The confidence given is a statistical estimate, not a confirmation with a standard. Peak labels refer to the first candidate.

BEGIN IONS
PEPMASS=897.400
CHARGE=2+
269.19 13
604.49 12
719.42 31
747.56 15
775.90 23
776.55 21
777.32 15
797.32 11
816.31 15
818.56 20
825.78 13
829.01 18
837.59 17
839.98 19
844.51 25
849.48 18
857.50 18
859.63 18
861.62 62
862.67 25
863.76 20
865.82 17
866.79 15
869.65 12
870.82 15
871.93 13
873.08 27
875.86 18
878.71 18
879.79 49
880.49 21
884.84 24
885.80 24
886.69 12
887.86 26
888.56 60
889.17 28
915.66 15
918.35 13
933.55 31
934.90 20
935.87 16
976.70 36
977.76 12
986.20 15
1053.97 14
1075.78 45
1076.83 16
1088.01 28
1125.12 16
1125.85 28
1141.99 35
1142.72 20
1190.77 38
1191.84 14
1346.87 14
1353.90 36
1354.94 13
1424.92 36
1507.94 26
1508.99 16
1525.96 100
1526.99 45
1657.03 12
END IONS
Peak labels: 747.56 -> y6 | 861.62 -> y7 | 976.70 -> y8 | 1075.78 -> y9 | 1190.77 -> y10 | 1353.90 -> y11 | 1424.92 -> y12 | 1525.96 -> y13 | 1657.03 -> y14 | 829.01 -> y14²⁺ | 269.19 -> b2 | 604.49 -> b5 | 719.42 -> b6 | 818.56 -> b7 | 933.55 -> b8 | 1346.87 -> b11 | 1507.94 -> y13-H2O | 915.66 -> b8-H2O | 888.56 -> prec-H2O²⁺ | 862.67 -> y7 M+1 | 977.76 -> y8 M+1 | 1076.83 -> y9 M+1 | 1191.84 -> y10 M+1 | 1354.94 -> y11 M+1 | 1508.99 -> y13-H2O M+1 | 1526.99 -> y13 M+1
Suggested sequence: HMTAYDVDNWLGTDR, 99%
Mods: none | Formula: C77H112N22O26S | Cleavages seen: 10 of 14 | Residues the ladder does not order: W10-L11, G12-R15

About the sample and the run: Sampled organism(s): Selaginella moellendorffii. Proteins were subjected to digestion with trypsin. MS used: Orbitrap Fusion Lumos. Fragment tolerance: 0.5 m/z.